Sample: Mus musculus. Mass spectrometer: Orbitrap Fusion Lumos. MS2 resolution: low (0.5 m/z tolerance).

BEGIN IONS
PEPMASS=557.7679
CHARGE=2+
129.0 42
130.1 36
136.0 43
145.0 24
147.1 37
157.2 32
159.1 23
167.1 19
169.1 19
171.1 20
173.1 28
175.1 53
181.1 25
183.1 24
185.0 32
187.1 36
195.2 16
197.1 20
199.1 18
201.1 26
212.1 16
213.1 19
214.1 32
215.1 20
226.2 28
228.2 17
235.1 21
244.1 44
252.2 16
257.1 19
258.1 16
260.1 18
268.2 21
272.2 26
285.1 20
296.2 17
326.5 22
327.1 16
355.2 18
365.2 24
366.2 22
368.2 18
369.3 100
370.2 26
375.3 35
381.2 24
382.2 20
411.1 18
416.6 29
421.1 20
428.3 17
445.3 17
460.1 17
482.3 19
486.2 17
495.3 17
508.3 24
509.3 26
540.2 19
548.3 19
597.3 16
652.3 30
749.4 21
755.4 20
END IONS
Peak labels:
ion	m/z
a2+	157.2
b2-H2O+	167.1
y1+	175.1
b2+	185.0
b3-H3PO4+	268.2
y2+	272.2
b4-H3PO4+	365.2
b3+	366.2
y3+	369.3
y3+ iso1	370.2
y7++	375.3
y6+	652.3
y7+	749.4
Peptide: ALT(ph)PPADPPR (confidence 99%)
Modified residues: phosphorylation on T3
Calculated monoisotopic mass: 1113.5220 Da
Precursor error: -0.7 ppm
Share of listed intensity explained: 28%
Backbone bonds with an ion: 6 of 9
Organism: Mus musculus